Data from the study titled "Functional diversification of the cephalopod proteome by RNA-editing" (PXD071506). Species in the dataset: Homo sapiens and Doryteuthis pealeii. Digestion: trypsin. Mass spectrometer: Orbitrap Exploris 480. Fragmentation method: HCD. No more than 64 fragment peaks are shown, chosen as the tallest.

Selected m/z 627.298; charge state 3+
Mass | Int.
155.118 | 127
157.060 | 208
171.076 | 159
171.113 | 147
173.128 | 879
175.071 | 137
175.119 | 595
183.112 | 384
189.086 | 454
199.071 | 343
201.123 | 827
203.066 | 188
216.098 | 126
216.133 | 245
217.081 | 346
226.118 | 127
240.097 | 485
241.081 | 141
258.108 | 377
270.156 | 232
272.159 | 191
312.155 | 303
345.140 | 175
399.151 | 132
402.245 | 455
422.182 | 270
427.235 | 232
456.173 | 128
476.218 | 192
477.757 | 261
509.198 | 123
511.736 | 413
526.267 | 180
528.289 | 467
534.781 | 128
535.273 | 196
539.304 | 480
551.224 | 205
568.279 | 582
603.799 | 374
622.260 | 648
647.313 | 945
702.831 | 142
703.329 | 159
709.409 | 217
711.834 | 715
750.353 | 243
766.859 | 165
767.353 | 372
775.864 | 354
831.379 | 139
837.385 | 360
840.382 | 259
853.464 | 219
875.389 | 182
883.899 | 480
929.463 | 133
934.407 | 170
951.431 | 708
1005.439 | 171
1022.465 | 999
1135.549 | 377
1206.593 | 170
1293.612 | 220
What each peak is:
y(1) +R: 175.12
y(3) +SC[+57.0215]: 422.18
y(4) +E: 551.22
y(5) +A: 622.26
y(6) +K: 750.35
y(7) +S: 837.39
y(8) +N: 951.43
y(8)²⁺: 476.22
y(9) +A: 1022.47
y(9)²⁺: 511.74
y(10) +L: 1135.55
y(10)²⁺: 568.28
y(11) +A: 1206.59
y(11)²⁺: 603.80
y(12) +S: 1293.61
y(12)²⁺: 647.31
y(13)²⁺ +E: 711.83
y(14)²⁺ +Q: 775.86
y(15)²⁺ +E: 840.38
y(16)²⁺ +S: 883.90
b(2) +LS: 201.12
b(9): 929.46
y(8)-NH3: 934.41
y(9)-NH3: 1005.44
y(13)-H2O²⁺: 702.83
y(14)-H2O²⁺: 766.86
y(14)-NH3²⁺: 767.35
y(15)-H2O²⁺: 831.38
y(16)-NH3²⁺: 875.39
b(2)-H2O: 183.11
b(3)-H2O: 312.16
a(2): 173.13
int(SE-CO): 189.09
int(SE-H2O): 199.07
int(SK): 216.13
int(SE): 217.08
int(EQ-H2O): 240.10
int(EQ): 258.11
int(SAL): 272.16
int(SEQ): 345.14
y(13)-H2O²⁺ iso1: 703.33
Top candidate: LSEQESALANSKAESC[+57.0215]R (prob. 0.99)
Modified residues: carbamidomethylation on C16
Elemental formula: C74H126N24O31S
Calculated monoisotopic mass: 1878.8742 Da
Share of listed intensity explained: 77%
Cleavages seen: 15 of 16
Residues whose order the peaks leave open: S15-C16